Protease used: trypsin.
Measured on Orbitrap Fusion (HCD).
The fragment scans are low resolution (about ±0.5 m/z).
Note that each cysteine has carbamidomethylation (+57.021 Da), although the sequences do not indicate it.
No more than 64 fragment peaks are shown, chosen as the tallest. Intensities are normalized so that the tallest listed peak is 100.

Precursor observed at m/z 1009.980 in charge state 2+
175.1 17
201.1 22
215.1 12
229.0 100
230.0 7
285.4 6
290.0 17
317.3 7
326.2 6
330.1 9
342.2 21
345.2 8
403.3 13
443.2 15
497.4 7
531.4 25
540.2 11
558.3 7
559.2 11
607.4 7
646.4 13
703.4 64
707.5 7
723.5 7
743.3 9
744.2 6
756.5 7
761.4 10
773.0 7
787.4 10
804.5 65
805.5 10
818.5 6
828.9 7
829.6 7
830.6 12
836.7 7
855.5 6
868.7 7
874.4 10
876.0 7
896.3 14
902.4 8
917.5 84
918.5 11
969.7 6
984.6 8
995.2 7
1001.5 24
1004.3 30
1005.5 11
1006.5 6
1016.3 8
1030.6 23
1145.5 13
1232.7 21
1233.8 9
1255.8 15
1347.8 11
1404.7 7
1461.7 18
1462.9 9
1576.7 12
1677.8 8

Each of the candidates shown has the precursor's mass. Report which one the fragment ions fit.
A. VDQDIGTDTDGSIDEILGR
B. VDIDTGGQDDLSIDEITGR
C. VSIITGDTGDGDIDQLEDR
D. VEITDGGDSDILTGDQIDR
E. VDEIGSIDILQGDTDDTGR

D fits best. Number of matched b and y ions: 4 for A, 7 for B, 5 for C, 23 for D and 5 for E.

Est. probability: 99%
Ion assignments: y1 175.1 | a2 201.1 | b2 229.0 | y2 290.0 | b3 342.2 | y3 403.3 | b4 443.2 | y4 531.4 | b5-H2O 540.2 | b5 558.3 | y5 646.4 | y6 703.4 | b8 787.4 | y7 804.5 | y7 M+1 805.5 | y16-H2O^2 830.6 | b9 874.4 | y8 917.5 | y8 M+1 918.5 | y9 1030.6 | y10 1145.5 | y11 1232.7 | y11 M+1 1233.8 | y12 1347.8 | y13 1404.7 | y14 1461.7 | y14 M+1 1462.9 | y15 1576.7 | y16 1677.8